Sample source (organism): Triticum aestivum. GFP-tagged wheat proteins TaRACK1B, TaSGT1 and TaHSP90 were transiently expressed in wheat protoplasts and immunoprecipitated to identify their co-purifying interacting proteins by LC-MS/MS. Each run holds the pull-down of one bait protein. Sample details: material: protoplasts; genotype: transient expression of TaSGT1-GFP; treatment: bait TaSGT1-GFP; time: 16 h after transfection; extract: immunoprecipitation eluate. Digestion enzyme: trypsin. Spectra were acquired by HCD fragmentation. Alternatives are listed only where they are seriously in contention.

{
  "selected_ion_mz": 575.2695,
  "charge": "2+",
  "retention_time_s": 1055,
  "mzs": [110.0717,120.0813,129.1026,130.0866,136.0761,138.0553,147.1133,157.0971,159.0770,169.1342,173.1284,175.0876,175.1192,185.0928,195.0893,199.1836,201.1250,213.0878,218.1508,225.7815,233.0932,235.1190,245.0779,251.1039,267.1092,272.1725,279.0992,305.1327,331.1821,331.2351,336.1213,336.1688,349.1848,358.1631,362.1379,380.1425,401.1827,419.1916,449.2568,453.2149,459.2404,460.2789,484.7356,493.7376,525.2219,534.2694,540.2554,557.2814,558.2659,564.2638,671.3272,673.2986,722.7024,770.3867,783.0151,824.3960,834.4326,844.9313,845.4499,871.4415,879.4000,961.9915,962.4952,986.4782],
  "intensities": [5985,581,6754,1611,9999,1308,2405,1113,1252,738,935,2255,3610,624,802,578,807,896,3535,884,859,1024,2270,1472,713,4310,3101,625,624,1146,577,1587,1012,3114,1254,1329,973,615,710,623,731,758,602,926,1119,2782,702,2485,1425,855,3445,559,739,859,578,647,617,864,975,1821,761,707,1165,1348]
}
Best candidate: YDTVHGQW[+15.9949]K
Assignment confidence: fairly confident
Molecular formula: C52H72N14O16 | Matched intensity: 52% | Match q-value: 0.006 | Precursor neutral mass: 1148.524 Da | Residues whose order the peaks leave open: none
Ions assigned:
Imm-H	110.07
y1-18	129.10
y1-17	130.09
Imm-Y	136.08
y1	147.11
int(TV-28)	173.13
int(HG)	195.09
int(TV)	201.13
a2	251.10
b2	279.10
y5^2+	336.17
y2	349.18
b3-18	362.14
b3	380.14
b7^2+	401.18
y8-18^2+	484.74
y8^2+	493.74
int(HGQW[+15.9949])	525.22
y4	534.27
y5	671.33
b6	673.30
y6	770.39
y7	871.44
y8	986.48